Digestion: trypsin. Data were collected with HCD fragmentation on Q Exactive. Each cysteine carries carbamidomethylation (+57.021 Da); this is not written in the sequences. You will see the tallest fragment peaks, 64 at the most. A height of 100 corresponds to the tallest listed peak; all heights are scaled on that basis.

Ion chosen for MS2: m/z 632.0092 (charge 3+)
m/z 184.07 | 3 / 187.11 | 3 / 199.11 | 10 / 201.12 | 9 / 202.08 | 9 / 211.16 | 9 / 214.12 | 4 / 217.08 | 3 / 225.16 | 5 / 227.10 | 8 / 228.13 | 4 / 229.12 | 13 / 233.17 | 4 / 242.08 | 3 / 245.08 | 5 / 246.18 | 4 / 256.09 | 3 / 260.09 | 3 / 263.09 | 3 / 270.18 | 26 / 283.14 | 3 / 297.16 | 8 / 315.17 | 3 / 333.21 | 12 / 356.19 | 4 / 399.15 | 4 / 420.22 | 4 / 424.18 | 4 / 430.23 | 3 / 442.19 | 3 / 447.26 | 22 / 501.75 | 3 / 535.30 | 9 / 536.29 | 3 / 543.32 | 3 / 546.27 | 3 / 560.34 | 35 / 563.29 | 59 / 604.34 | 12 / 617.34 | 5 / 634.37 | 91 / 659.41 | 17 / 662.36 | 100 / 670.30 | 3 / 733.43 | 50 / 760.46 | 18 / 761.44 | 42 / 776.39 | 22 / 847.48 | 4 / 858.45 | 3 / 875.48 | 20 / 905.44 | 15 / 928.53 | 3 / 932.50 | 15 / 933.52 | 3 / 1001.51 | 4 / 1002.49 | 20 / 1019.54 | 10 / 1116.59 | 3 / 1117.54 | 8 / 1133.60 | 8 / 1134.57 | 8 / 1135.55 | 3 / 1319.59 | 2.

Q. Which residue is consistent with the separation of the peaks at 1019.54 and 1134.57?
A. The step is 115.03; aspartate (D) has residue mass 115.03 and matches it.

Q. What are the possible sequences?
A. RVYSGVVNSGDTVLNSVK
Probability correct: 0.99

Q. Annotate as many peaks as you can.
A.
184.07,internal NS-H2O
187.11,internal SV
201.12,internal TV
202.08,internal NS
214.12,internal VN
217.08,internal DT
228.13,internal LN
242.08,internal SGD-H2O
246.18,y2
260.09,internal SGD
297.16,internal LNS-H2O
315.17,internal LNS
333.21,y3
430.23,y4-NH3
447.26,y4
501.75,b10-NH3++
535.30,a5
543.32,y5-NH3
546.27,b5-NH3
560.34,y5
563.29,b5
634.37,a6
659.41,y6
662.36,b6
733.43,a7
760.46,y7
761.44,b7
847.48,a8
858.45,b8-NH3
875.48,b8
932.50,y9
1001.51,b10-H2O
1002.49,b10-NH3
1019.54,b10
1117.54,b11-NH3
1133.60,y11
1134.57,b11

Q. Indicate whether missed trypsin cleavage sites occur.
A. Yes: after R1 (1 in all).

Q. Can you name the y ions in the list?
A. y2, y3, y4, y5, y6, y7, y9 and y11.